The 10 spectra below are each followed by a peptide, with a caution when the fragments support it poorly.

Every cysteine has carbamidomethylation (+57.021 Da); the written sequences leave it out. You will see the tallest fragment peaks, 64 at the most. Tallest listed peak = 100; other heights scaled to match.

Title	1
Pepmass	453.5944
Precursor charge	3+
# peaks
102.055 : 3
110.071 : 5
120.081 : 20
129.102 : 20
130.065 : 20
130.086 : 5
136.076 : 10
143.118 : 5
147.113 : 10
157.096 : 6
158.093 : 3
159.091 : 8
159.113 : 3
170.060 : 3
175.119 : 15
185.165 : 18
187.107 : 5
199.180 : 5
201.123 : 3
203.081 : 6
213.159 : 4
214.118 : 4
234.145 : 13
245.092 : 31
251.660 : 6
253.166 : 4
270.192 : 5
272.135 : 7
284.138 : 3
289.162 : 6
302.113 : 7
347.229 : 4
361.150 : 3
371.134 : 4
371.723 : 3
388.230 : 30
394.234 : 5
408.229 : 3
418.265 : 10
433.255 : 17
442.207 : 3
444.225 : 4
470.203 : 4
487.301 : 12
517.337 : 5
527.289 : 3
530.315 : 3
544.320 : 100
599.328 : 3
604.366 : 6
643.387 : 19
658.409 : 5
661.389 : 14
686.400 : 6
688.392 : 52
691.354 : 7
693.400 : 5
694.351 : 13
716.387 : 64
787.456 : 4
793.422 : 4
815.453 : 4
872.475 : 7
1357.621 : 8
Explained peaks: 175.119 y1 +R | 289.162 y2 +N | 388.230 y3 +V | 487.301 y4 +V | 544.320 y5 +G | 643.387 y6 +V | 270.192 b2 +LR | 433.255 b3 +Y | 716.387 b5 +PW | 815.453 b6 +V | 408.229 b6²⁺ | 872.475 b7 +G | 158.093 y1-NH3 | 272.135 y2-NH3 | 527.289 y5-NH3 | 253.166 b2-NH3 | 688.392 a5 | 787.456 a6 | 129.102 internal VG-CO | 157.096 internal VG | 214.118 internal VN | 284.138 internal PW | 136.076 imm Y | 159.091 imm W
Proposed sequence: LRYPWVGVVNR
Estimated confidence: confident, 99%
Runners-up: -
Calculated monoisotopic mass: 1357.7619 Da
Matched intensity: 58%

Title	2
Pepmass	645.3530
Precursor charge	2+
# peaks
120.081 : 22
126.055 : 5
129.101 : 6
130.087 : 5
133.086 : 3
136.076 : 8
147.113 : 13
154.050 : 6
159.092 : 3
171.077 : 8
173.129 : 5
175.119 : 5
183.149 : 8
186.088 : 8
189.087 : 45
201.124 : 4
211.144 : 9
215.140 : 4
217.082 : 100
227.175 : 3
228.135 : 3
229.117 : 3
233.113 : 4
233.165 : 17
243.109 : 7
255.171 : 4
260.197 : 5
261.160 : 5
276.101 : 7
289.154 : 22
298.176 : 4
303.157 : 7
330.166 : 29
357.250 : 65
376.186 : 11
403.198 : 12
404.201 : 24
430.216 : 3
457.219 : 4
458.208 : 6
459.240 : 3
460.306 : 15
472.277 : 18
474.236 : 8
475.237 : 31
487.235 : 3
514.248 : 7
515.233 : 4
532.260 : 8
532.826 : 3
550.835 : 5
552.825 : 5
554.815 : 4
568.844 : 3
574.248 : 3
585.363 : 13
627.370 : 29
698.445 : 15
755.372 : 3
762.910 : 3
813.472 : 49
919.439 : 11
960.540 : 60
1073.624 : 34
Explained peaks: 147.113 y1 +K | 260.197 y2 +L | 357.250 y3 +P | 472.277 y4 +D | 585.363 y5 +L | 698.445 y6 +L | 813.472 y7 +D | 960.540 y8 +F | 1073.624 y9 +L | 217.082 b2 +SE | 330.166 b3 +L | 129.101 y1-H2O | 130.087 y1-NH3 | 574.248 b5-H2O | 189.087 a2 | 183.149 internal PL-CO | 201.124 internal DL-CO | 211.144 internal PL | 227.175 internal LL | 229.117 internal DL | 233.165 internal LF-CO | 261.160 internal LF | 376.186 internal LFD | 120.081 imm F
Proposed sequence: SELFDLLDPLK
Estimated confidence: confident, 99%
Runners-up: -
Calculated monoisotopic mass: 1288.6915 Da
Matched intensity: 64%

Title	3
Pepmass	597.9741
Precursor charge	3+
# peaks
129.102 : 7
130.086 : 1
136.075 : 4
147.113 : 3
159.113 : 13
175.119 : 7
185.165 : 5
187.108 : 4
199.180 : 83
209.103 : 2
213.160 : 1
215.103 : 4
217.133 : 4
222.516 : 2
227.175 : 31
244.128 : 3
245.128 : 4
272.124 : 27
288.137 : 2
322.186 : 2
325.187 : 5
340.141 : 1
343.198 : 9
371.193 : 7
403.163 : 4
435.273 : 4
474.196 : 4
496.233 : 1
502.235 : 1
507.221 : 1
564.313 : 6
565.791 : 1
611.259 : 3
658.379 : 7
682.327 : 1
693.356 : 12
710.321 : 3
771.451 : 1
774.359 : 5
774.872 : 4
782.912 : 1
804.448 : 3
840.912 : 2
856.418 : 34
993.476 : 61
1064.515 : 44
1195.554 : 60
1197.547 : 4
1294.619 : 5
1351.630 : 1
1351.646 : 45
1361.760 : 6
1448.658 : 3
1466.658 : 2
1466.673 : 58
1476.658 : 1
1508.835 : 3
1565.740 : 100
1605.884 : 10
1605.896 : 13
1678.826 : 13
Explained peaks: 175.119 y1 +R | 322.186 y2 +F | 435.273 y3 +L | 564.313 y4 +E | 693.356 y5 +E | 856.418 y6 +Y | 993.476 y7 +H | 1064.515 y8 +A | 1195.554 y9 +M | 1294.619 y10 +V | 1351.646 y11 +G | 1466.673 y12 +D | 1565.740 y13 +V | 1678.826 y14 +I | 227.175 b2 +II | 1448.658 y12-H2O | 199.180 a2 | 185.165 internal IV-CO | 187.108 internal VD-CO | 209.103 internal AH | 213.160 internal IV | 215.103 internal VD | 272.124 internal VDG | 288.137 internal GVM | 340.141 internal MAH | 371.193 internal VDGV | 403.163 internal DGVM | 136.075 imm Y
Proposed sequence: IIVDGVMAHYEELFR
Estimated confidence: confident, 99%
Runners-up: -
Calculated monoisotopic mass: 1790.9025 Da
Matched intensity: 82%

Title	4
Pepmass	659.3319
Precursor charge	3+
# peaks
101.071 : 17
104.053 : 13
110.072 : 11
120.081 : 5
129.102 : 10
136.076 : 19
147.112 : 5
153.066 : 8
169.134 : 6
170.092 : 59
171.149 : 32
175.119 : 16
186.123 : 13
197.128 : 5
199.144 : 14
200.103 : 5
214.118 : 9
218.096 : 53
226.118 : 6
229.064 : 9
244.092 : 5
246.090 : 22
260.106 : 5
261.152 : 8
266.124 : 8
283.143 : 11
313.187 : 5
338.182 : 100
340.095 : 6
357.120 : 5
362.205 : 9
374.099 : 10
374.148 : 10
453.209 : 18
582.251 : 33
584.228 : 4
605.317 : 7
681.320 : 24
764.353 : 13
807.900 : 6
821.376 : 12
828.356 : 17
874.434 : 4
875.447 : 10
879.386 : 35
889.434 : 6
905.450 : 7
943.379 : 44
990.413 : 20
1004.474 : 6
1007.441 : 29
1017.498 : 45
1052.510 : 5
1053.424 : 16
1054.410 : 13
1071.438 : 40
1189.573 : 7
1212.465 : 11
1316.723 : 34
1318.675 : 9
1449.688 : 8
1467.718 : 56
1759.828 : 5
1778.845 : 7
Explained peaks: 147.112 y1 +K | 261.152 y2 +N | 605.317 y6 | 1467.718 y14 | 889.434 y16²⁺ +YF | 199.144 b2 +VV | 362.205 b3 +Y | 807.900 b15²⁺ | 129.102 y1-H2O | 1449.688 y14-H2O | 1759.828 y16-H2O | 171.149 a2 | 101.071 imm Q | 110.072 imm H | 120.081 imm F | 136.076 imm Y
Proposed sequence: VVYFPQGHSEQVAATTNK
Estimated confidence: fairly confident, 90%
Runners-up: -
Calculated monoisotopic mass: 1974.9799 Da
Matched intensity: 20%

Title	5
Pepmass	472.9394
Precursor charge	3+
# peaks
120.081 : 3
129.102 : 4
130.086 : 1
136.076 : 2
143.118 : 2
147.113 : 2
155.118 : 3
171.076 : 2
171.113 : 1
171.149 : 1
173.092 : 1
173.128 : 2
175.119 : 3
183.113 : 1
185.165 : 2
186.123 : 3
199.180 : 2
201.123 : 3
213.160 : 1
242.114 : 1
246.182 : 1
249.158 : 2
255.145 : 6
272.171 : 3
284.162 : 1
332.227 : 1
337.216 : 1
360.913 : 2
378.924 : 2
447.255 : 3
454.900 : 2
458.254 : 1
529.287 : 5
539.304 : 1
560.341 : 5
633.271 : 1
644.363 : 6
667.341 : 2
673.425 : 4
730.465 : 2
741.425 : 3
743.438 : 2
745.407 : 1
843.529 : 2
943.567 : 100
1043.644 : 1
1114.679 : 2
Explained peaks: 147.113 y1 +K | 332.227 y3 +GK | 447.255 y4 +D | 560.341 y5 +I | 673.425 y6 +L | 337.216 y6²⁺ | 843.529 y8 +GI | 1043.644 y10 +VT | 1114.679 y11 +A | 129.102 y1-H2O | 130.086 y1-NH3
Proposed sequence: GGSTAVTGILIDGKK
Estimated confidence: fairly confident, 90%
Runners-up: -
Calculated monoisotopic mass: 1415.7984 Da
Matched intensity: 13%

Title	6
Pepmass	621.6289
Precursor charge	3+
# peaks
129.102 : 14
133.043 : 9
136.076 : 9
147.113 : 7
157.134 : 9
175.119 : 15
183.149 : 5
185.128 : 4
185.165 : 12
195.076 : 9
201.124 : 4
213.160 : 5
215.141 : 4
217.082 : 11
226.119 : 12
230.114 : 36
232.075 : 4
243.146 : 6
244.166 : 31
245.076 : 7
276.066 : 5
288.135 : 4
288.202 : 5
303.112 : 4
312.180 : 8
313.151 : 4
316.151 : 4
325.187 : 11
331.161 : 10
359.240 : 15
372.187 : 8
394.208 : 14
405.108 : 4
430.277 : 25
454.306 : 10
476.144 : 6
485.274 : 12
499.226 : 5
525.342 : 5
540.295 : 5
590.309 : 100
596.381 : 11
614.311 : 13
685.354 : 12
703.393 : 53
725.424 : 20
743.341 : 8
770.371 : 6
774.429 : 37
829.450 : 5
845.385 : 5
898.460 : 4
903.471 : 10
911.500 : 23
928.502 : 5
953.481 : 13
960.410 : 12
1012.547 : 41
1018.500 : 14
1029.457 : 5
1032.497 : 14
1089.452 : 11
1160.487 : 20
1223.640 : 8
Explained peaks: 175.119 y1 +R | 288.202 y2 +I | 359.240 y3 +A | 430.277 y4 +A | 590.309 y5 +C | 703.393 y6 +I | 774.429 y7 +A | 903.471 y8 +E | 1018.500 y9 +D | 243.146 b2 +NK | 372.187 b3 +E | 485.274 b4 +I | 614.311 b5 +E | 685.354 b6 +A | 845.385 b7 +C | 960.410 b8 +D | 1089.452 b9 +E | 1160.487 b10 +A | 226.119 b2-NH3 | 157.134 internal AI-CO | 185.128 internal AI | 217.082 internal DE-CO | 232.075 internal AC | 245.076 internal DE | 276.066 internal CD | 303.112 internal CAA | 405.108 internal CDE | 476.144 internal EACD | 133.043 imm C(cam)
Proposed sequence: NKEIEACDEAICAAIR
Estimated confidence: confident, 99%
Runners-up: -
Calculated monoisotopic mass: 1861.8662 Da
Matched intensity: 54%

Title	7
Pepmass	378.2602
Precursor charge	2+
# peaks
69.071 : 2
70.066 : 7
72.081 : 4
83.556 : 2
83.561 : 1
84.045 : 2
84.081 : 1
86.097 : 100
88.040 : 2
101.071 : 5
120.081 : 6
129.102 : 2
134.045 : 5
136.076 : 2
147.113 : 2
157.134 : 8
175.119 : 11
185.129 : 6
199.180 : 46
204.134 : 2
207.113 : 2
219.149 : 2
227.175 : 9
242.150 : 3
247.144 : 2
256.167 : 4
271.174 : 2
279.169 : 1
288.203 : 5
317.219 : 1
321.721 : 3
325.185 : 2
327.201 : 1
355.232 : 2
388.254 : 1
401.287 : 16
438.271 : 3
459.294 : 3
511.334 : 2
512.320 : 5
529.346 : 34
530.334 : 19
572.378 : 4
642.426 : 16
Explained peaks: 175.119 y1 +R | 288.203 y2 +I | 401.287 y3 +L | 185.129 b2 +AL | 256.167 b3 +A | 355.232 b4 +V | 271.174 y2-NH3 | 157.134 a2 | 199.180 internal LI-CO | 227.175 internal LI | 72.081 imm V | 86.097 imm L/I
Proposed sequence: ALAVLIR
Estimated confidence: tentative, 40%
Runners-up: LAAVLIR - doubtful, 10%; LAAVLLR - doubtful, 10%; anything else - tentative, 40%

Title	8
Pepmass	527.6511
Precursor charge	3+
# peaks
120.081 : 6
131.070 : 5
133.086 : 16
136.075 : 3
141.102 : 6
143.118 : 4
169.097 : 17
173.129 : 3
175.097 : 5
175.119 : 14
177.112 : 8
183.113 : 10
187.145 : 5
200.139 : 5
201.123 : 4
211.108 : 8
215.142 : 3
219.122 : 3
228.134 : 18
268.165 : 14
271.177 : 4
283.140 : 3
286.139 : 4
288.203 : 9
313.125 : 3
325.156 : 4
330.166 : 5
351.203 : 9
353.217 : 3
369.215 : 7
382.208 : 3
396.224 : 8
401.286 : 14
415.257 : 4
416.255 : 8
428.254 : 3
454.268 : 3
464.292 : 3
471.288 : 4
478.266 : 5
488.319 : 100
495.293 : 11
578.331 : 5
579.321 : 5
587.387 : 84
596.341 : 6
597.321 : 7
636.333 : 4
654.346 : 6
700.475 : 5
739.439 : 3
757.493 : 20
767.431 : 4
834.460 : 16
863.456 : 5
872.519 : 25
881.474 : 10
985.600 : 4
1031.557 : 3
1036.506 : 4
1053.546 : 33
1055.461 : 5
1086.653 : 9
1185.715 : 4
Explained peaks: 175.119 y1 +R | 288.203 y2 +L | 401.286 y3 +L | 488.319 y4 +S | 587.387 y5 +V | 700.475 y6 +L | 757.493 y7 +G | 872.519 y8 +D | 985.600 y9 +L | 1086.653 y10 +T | 1185.715 y11 +V | 228.134 b2 +LN | 396.224 b4 +PA | 495.293 b5 +V | 596.341 b6 +T | 881.474 b9 +LDG | 271.177 y2-NH3 | 471.288 y4-NH3 | 428.254 y8-NH3²⁺ | 211.108 b2-NH3 | 478.266 b5-NH3 | 578.331 b6-H2O | 863.456 b9-H2O | 200.139 a2 | 141.102 internal PA-CO | 169.097 internal PA | 173.129 internal VT-CO | 183.113 internal VT-H2O | 201.123 internal VT | 268.165 internal PAV | 283.140 internal NPA | 286.139 internal LDG | 330.166 internal TLD | 369.215 internal PAVT | 382.208 internal NPAV | 597.321 internal PAVTLD
Proposed sequence: LNPAVTLDGLVSLLR
Estimated confidence: confident, 99%
Runners-up: -
Calculated monoisotopic mass: 1579.9297 Da
Matched intensity: 72%

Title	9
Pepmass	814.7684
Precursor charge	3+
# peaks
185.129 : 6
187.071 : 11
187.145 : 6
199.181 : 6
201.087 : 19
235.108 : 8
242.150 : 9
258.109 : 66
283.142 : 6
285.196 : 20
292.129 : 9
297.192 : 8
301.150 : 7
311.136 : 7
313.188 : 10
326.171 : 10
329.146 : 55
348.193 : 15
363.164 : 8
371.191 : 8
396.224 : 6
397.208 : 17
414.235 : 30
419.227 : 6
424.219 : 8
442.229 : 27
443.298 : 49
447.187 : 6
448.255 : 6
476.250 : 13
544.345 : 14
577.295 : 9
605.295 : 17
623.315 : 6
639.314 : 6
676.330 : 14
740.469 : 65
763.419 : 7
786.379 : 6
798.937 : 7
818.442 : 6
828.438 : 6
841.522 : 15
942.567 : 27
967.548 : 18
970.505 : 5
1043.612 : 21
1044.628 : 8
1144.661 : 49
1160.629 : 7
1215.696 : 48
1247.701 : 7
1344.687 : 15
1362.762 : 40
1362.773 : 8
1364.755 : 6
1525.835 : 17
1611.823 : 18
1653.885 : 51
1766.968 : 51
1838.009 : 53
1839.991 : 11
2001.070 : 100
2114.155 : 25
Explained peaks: 443.298 y4 | 544.345 y5 +T | 740.469 y7 +PV | 841.522 y8 +T | 942.567 y9 +T | 1043.612 y10 +T | 1144.661 y11 +T | 1215.696 y12 +A | 1362.762 y13 +F | 1525.835 y14 +Y | 763.419 y14²⁺ | 798.937 y15²⁺ +A | 1653.885 y16 +G | 1766.968 y17 +L | 1838.009 y18 +A | 2001.070 y19 +Y | 2114.155 y20 +L | 258.109 b3 +AGE | 329.146 b4 +A | 442.229 b5 +L | 605.295 b6 +Y | 676.330 b7 +A | 818.442 y16-H2O²⁺ | 311.136 b4-H2O | 424.219 b5-H2O | 301.150 a4 | 414.235 a5 | 577.295 a6 | 185.129 internal AL | 187.071 internal GE | 201.087 internal EA | 235.108 internal YA | 242.150 internal ALG | 292.129 internal GAY | 297.192 internal PAK | 313.188 internal ALGA | 348.193 internal ALY | 371.191 internal GEAL | 419.227 internal ALYA
Proposed sequence: AGEALYALGAYFATTTTPVTPAKK
Estimated confidence: confident, 99%
Runners-up: -
Calculated monoisotopic mass: 2441.2842 Da
Matched intensity: 81%

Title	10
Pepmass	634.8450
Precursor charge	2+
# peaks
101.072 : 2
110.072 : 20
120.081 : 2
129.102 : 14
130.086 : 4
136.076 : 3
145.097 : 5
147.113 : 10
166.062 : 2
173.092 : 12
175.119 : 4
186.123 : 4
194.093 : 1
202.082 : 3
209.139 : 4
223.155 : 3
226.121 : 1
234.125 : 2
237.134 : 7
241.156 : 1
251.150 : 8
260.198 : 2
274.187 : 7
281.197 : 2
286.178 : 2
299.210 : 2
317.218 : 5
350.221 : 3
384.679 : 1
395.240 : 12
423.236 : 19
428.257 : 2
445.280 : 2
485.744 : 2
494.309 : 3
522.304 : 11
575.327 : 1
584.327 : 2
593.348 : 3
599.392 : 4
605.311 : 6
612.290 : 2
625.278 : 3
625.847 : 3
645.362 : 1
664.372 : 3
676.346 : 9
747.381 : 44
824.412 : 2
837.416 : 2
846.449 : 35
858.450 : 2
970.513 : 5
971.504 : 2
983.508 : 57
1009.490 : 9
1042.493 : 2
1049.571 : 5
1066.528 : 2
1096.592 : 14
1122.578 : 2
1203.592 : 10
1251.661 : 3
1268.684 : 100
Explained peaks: 147.113 y1 +K | 260.198 y2 +L | 317.218 y3 +G | 445.280 y4 +Q | 605.311 y5 +C | 676.346 y6 +A | 747.381 y7 +A | 846.449 y8 +V | 983.508 y9 +H | 1096.592 y10 +L | 584.327 y11²⁺ +A | 173.092 b2 +TA | 286.178 b3 +L | 423.236 b4 +H | 522.304 b5 +V | 593.348 b6 +A | 664.372 b7 +A | 824.412 b8 +C | 1009.490 b10 +QG | 1122.578 b11 +L | 129.102 y1-H2O | 130.086 y1-NH3 | 299.210 y3-H2O | 428.257 y4-NH3 | 575.327 b6-H2O | 145.097 a2 | 395.240 a4 | 494.309 a5 | 625.847 precursor-H2O²⁺ | 1268.684 precursor | 209.139 internal HV-CO | 223.155 internal LH-CO | 237.134 internal HV | 251.150 internal LH | 350.221 internal LHV | 101.072 imm Q | 110.072 imm H
Proposed sequence: TALHVAACQGLK
Estimated confidence: confident, 99%
Runners-up: -
Calculated monoisotopic mass: 1267.6707 Da
Matched intensity: 85%

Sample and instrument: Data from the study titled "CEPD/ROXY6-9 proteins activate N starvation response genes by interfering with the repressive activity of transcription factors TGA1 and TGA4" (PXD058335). The sample was taken from Arabidopsis thaliana. Proximity labeling (TurboID) was used to identify proteins near the glutaredoxin-like protein ROXY9/CEPD in Arabidopsis roots, to understand how CEPDs activate nitrogen starvation response genes through TGA1/TGA4 transcription factors. Roots from UBQ10:HA2-TurboID-ROXY9 lines (cepd quadruple mutant background) and a UBQ10:HA2-TurboID control line, grown under full-nutrition or full-to-low nitrogen transfer regimes, were biotin-labeled in 4 independent experiments. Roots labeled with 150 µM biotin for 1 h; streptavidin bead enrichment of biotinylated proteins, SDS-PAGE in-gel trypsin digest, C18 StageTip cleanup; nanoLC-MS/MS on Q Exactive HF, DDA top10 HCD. Enzyme used for proteolysis: trypsin. Data acquired on Q Exactive HF. Fragment m/z values are singly charged equivalents where a charge could be assigned, and as recorded otherwise.